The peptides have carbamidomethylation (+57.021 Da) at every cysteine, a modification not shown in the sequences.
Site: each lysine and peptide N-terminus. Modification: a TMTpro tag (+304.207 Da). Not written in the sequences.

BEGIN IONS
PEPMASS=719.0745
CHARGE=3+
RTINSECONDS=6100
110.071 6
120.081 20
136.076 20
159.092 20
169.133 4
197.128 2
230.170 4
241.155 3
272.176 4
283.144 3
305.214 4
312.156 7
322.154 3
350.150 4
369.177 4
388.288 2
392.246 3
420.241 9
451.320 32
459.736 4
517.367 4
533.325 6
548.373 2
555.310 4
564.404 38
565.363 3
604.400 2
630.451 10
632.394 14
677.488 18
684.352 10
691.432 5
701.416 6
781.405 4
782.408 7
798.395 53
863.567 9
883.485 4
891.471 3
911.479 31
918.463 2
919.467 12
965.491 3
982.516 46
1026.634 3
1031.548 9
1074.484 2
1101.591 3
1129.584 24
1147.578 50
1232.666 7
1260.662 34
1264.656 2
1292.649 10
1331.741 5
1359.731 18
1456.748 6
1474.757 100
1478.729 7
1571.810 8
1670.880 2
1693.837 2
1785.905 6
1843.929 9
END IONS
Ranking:
1. SYENLAFYWILK 99%
Explained intensity: 49% | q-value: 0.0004 | Source protein: Retinoid-inducible serine carboxypeptidase (Scpep1, Q920A6) | Order taken from the database: none
Matched peaks:
120.081,F immonium
136.076,Y immonium
159.092,W immonium
305.214,cleaved tag
322.154,internal YW-CO
350.150,internal YW
392.246,b1
451.320,y1
555.310,b2
564.404,y2
677.488,y3
684.352,b3
798.395,b4
863.567,y4
883.485,a5
911.479,b5
965.491,b6-NH3
982.516,b6
1026.634,y5
1101.591,a7
1129.584,b7
1264.656,a8
1292.649,b8
1478.729,b9

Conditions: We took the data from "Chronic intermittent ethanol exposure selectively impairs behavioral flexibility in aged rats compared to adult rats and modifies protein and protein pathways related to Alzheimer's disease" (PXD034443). The sample is from Rattus norvegicus. Sample conditions: material: hippocampus; time: young adult (8 weeks old at start); tmt mix: ethanol gavage and water gavage rats; fraction: 19. The protease used was trypsin. The instrument used was Q Exactive HF.